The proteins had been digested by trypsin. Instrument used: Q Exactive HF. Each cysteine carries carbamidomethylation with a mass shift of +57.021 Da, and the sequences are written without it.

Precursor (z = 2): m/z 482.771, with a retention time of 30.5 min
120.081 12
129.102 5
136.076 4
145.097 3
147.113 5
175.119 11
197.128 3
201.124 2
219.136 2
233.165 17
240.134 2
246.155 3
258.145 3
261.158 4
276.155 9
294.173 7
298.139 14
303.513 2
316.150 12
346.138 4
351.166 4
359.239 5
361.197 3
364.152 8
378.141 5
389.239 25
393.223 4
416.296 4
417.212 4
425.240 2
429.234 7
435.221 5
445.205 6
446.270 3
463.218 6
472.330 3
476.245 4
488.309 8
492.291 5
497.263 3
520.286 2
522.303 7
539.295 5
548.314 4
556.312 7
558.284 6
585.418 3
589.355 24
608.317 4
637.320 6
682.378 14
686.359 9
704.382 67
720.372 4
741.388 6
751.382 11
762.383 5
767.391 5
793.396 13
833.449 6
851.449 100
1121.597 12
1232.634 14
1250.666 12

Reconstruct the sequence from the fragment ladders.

The precursor ion (m/z 482.771, charge 2+) has a neutral mass of 963.527 Da.

The y ladder begins at 19.018 (water plus a proton) and is read from the C-terminus:
y1 147.113: +128.095 = K
y2 276.155: +129.042 = E
y3 389.239: +113.084 = L/I
y4 488.309: +99.070 = V
y5 589.355: +101.046 = T
y6 704.382: +115.027 = D
y7 851.449: +147.067 = F
MH+ - last y ion: 113.09 = L/I

The peptide IFDTVLEK is the match, with a theoretical mass of 963.528 Da. The masses do not tell L from I, so that choice is not read from the ladders.

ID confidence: high, 99%
Peak annotations: 120.081 = imm. F | 129.102 = y1-H2O | 147.113 = y1 | 201.124 = TV internal | 233.165 = a2 | 258.145 = y2-H2O | 261.158 = b2 | 276.155 = y2 | 298.139 = DTV-H2O internal | 316.150 = DTV internal | 346.138 = FDT-H2O internal | 364.152 = FDT internal | 389.239 = y3 | 429.234 = DTVL internal | 463.218 = FDTV internal | 488.309 = y4 | 589.355 = y5 | 704.382 = y6 | 851.449 = y7